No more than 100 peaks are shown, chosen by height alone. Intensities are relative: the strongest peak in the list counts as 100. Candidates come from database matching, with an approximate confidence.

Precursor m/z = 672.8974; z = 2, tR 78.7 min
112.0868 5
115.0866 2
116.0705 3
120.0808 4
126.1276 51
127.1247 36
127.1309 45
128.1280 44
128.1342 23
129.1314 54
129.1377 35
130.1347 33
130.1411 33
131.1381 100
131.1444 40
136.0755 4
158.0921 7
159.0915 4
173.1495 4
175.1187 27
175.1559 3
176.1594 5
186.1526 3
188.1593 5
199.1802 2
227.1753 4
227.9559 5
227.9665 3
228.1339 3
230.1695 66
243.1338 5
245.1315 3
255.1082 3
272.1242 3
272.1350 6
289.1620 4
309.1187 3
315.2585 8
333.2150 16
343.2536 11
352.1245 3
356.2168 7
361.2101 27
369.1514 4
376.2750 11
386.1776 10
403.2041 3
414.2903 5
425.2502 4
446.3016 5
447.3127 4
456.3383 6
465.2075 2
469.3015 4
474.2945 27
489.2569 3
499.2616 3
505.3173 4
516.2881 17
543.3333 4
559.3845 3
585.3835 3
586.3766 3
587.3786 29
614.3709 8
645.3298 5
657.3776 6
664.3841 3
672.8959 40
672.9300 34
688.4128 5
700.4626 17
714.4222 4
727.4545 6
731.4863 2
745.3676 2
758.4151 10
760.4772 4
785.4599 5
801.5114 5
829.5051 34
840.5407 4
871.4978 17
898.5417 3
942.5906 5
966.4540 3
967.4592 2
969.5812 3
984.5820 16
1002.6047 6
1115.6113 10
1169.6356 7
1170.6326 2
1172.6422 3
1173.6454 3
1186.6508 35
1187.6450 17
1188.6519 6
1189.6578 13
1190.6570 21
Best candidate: [TMT6plex]-MILLEINNR
Probability correct: 99%
Modifications: a TMT 6/10/11-plex tag on the N-terminus
Molecular formula: C56[13C]4H106N15[15N]O16S
Calculated monoisotopic mass: 1343.7798 Da
Explained intensity: 73%
Bond coverage: 8 of 8
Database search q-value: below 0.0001
Organism: Drosophila melanogaster
Observed mass: 1343.780 Da
Stretches of unproven order: none
Assigned peaks: 131.14 is tag reporter; 230.17 is intact tag; 129.13 is tag reporter; 126.13 is tag reporter; 127.13 is tag reporter; 128.13 is tag reporter; 131.14 is tag reporter; 672.90 is precursor++; 127.12 is tag reporter; 129.14 is tag reporter; 829.51 is b5; 130.13 is tag reporter; 130.14 is tag reporter; 587.38 is b3; 361.21 is b1; 175.12 is y1; 474.29 is b2; 128.13 is tag reporter; 700.46 is b4; 871.50 is y7; 516.29 is y4; 333.22 is a1; 984.58 is y8; 758.42 is y6; 386.18 is y3-NH3; 356.22 is int LLE; 158.09 is y1-NH3; 272.14 is y2-NH3; 446.30 is a2; 942.59 is b6; 801.51 is a5; 645.33 is y5; 112.09 is R-NH3 immonium; 243.13 is int LE; 227.18 is int IL; 469.30 is int ILLE; 289.16 is y2; 403.20 is y3; 499.26 is y4-NH3; 664.38 is precursor-NH3++; 559.38 is a3; 228.13 is int IN; 199.18 is int IL-CO

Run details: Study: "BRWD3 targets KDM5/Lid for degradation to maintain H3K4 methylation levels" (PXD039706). The material is from Drosophila melanogaster. Experimental condition: material: embryos; time: 18-24 h after egg laying; extract: anti-HA immunoprecipitation; mixed conditions: BRWD3-HA IP and Oregon-R control IP, 3 replicates each. Digestion was done with trypsin. Mass spectrometer Orbitrap Fusion, fragmentation HCD.